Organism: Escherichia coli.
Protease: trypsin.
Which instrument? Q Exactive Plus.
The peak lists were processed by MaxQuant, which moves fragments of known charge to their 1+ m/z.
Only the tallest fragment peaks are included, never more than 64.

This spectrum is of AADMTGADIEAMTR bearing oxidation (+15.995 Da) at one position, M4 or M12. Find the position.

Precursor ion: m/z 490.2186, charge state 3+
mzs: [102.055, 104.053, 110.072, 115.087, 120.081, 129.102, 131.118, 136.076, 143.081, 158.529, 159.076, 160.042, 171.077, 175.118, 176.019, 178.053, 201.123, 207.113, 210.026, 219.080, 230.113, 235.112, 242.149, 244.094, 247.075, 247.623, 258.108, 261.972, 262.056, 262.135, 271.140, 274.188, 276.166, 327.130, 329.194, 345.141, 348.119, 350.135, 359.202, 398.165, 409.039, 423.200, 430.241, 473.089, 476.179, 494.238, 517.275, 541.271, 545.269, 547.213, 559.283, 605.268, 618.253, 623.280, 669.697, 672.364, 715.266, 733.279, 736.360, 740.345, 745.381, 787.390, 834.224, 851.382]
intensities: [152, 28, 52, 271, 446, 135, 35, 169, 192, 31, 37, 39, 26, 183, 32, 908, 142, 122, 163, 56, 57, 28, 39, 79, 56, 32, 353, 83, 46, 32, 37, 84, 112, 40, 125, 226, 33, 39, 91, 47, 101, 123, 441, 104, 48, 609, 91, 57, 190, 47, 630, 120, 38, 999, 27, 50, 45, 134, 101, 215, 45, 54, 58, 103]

The ions y4 at 494.238, y5 at 623.280 and b8 at 733.279 fit M12 and not M4. The residue carrying it is M12: AADMTGADIEAM(+15.99)TR.

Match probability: 0.99
Peak assignments: 175.118 [y1]; 276.166 [y2]; 423.200 [y3]; 494.238 [y4]; 247.623 [y4^2+]; 623.280 [y5]; 736.360 [y6]; 851.382 [y7]; 143.081 [b2]; 258.108 [b3]; 547.213 [b6]; 618.253 [b7]; 733.279 [b8]; 359.202 [y3-CH4SO]; 430.241 [y4-CH4SO]; 559.283 [y5-CH4SO]; 605.268 [y5-H2O]; 672.364 [y6-CH4SO]; 787.390 [y7-CH4SO]; 715.266 [b8-H2O]; 115.087 [a2]; 230.113 [a3]; 244.094 [internal GAD]; 345.141 [internal TGAD]; 348.119 [internal DMT]; 102.055 [immonium E]; 104.053 [immonium M]